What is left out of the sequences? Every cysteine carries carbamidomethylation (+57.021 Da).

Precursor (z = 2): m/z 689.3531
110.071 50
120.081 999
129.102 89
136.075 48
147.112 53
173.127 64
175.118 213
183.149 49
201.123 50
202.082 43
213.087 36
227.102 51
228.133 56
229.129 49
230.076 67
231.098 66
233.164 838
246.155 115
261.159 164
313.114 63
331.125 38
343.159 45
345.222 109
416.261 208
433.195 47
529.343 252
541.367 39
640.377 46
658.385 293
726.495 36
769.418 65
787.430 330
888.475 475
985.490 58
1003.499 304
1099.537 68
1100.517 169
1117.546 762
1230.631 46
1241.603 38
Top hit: FLNDTEELAVAR
How sure: 0.99
PTMs: none
Calculated mass: 1376.6936 Da
Precursor mass error: -1.4 ppm
Precursor neutral mass: 1376.692 Da
Residues whose order the peaks leave open: none
Peak assignments:
m/z 120.081: imm F
m/z 233.164: a2
m/z 1117.546: y10
m/z 888.475: y8
m/z 787.430: y7
m/z 1003.499: y9
m/z 658.385: y6
m/z 529.343: y5
m/z 175.118: y1
m/z 416.261: y4
m/z 1100.517: y10-NH3
m/z 261.159: b2
m/z 246.155: y2
m/z 345.222: y3
m/z 1099.537: y10-H2O
m/z 230.076: internal ND
m/z 231.098: internal TE
m/z 769.418: y7-H2O
m/z 313.114: internal NDT-H2O
m/z 985.490: y9-H2O
m/z 228.133: internal LN
m/z 229.129: y2-NH3
m/z 1230.631: y11
m/z 640.377: y6-H2O
m/z 343.159: internal LND
m/z 202.082: internal ND-CO
m/z 331.125: internal NDT
m/z 213.087: internal TE-H2O

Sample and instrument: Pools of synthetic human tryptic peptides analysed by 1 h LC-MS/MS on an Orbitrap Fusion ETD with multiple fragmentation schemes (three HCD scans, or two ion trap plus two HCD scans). Fragmentation technique: HCD. Material: synthetic peptides.